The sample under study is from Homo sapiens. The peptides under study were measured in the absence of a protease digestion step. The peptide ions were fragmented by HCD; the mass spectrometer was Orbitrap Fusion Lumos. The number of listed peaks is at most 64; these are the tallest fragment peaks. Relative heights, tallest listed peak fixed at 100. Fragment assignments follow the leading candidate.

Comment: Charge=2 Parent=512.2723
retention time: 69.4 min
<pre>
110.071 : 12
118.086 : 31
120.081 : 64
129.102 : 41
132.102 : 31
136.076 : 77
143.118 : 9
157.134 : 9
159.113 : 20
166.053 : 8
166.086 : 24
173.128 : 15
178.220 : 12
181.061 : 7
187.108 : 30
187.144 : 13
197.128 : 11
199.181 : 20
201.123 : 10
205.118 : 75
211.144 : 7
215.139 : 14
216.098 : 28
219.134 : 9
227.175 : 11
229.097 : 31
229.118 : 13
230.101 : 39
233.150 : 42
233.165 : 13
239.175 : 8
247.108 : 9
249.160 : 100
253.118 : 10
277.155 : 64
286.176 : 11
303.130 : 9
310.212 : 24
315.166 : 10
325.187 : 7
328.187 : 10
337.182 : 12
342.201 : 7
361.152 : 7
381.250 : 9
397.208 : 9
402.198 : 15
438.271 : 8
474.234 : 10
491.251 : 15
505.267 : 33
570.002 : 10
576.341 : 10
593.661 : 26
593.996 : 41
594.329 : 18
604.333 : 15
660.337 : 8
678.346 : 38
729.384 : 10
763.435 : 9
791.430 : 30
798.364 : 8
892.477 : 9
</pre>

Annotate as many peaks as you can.
| m/z | ion |
|---|---|
| 118.086 | y1+ +V |
| 205.118 | y2+ +S |
| 277.155 | b2+ +YI |
| 505.267 | b4+ +ID |
| 604.333 | b5+ +V |
| 187.108 | y2-H2O+ |
| 315.166 | y3-H2O+ |
| 402.198 | y4-H2O+ |
| 729.384 | y7-H2O+ |
| 249.160 | a2+ |
| 576.341 | a5+ |
| 303.130 | int SQS |
| 328.187 | int IDV |
| 342.201 | int IID |
| 136.076 | Imm-Y |

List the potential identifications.
YIIDVSQSV
P(correct): 0.99